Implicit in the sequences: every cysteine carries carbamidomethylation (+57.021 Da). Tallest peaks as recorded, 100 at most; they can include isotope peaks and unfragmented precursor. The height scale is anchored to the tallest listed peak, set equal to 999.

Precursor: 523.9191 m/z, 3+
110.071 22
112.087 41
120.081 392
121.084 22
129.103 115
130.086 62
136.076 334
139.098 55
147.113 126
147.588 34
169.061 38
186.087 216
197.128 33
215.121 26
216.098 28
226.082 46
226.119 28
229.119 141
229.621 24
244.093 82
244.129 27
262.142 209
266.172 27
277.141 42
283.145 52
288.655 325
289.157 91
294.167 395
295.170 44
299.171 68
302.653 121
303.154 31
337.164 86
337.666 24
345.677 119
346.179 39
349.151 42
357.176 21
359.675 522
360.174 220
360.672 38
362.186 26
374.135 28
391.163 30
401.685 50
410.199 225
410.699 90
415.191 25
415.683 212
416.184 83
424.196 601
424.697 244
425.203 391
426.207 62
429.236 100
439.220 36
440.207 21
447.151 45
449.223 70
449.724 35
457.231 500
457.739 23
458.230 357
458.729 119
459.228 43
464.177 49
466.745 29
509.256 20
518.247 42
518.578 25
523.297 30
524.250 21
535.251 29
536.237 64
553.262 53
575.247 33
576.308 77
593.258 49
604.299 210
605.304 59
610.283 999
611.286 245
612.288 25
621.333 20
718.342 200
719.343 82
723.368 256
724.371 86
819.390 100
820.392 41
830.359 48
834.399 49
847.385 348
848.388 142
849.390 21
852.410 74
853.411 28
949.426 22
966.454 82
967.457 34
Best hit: RHYFNEIGQYDK
How sure: confident
Chemical formula: C71H100N20O21
Monoisotopic mass: 1568.7372 Da
Backbone bonds with an ion: 9 of 11
Precursor neutral mass: 1568.735 Da
Stretches of unproven order: R1-H2, Q9-Y10
Peak annotations: 147.113 -> y1 +K; 262.142 -> y2 +D; 553.262 -> y4 +QY; 610.283 -> y5 +G; 723.368 -> y6 +I; 362.186 -> y6^2; 852.410 -> y7 +E; 966.454 -> y8 +N; 294.167 -> b2 +RH; 147.588 -> b2^2; 457.231 -> b3 +Y; 229.119 -> b3^2; 604.299 -> b4 +F; 302.653 -> b4^2; 718.342 -> b5 +N; 359.675 -> b5^2; 847.385 -> b6 +E; 424.196 -> b6^2; 129.103 -> y1-H2O; 130.086 -> y1-NH3; 244.129 -> y2-H2O; 535.251 -> y4-H2O; 536.237 -> y4-NH3; 593.258 -> y5-NH3; 834.399 -> y7-H2O; 949.426 -> y8-NH3; 277.141 -> b2-NH3; 439.220 -> b3-H2O; 440.207 -> b3-NH3; 830.359 -> b6-NH3; 415.191 -> b6-H2O^2; 415.683 -> b6-NH3^2; 266.172 -> a2; 429.236 -> a3; 576.308 -> a4; 819.390 -> a6; 518.247 -> parent-NH3^3; 186.087 -> GQ internal; 216.098 -> NE-CO internal; 226.082 -> NE-H2O internal; 244.093 -> NE internal; 299.171 -> IGQ internal; 349.151 -> GQY internal; 357.176 -> NEI internal; 391.163 -> FNE internal; 464.177 -> GQYD internal; 110.071 -> imm. H; 112.087 -> imm. R-NH3; 120.081 -> imm. F; 136.076 -> imm. Y; 121.084 -> imm. F M+1; 229.621 -> b3^2 M+1; 295.170 -> b2 M+1; 303.154 -> b4^2 M+1; 360.174 -> b5^2 M+1; 360.672 -> b5^2 M+2; 416.184 -> b6-NH3^2 M+1; 424.697 -> b6^2 M+1; 518.578 -> parent-NH3^3 M+1; 605.304 -> b4 M+1; 611.286 -> y5 M+1; 612.288 -> y5 M+2; 719.343 -> b5 M+1; 724.371 -> y6 M+1; 820.392 -> a6 M+1; 848.388 -> b6 M+1; 849.390 -> b6 M+2; 853.411 -> y7 M+1; 967.457 -> y8 M+1

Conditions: The fragmentation method was HCD. These are synthetic peptides, not a digest.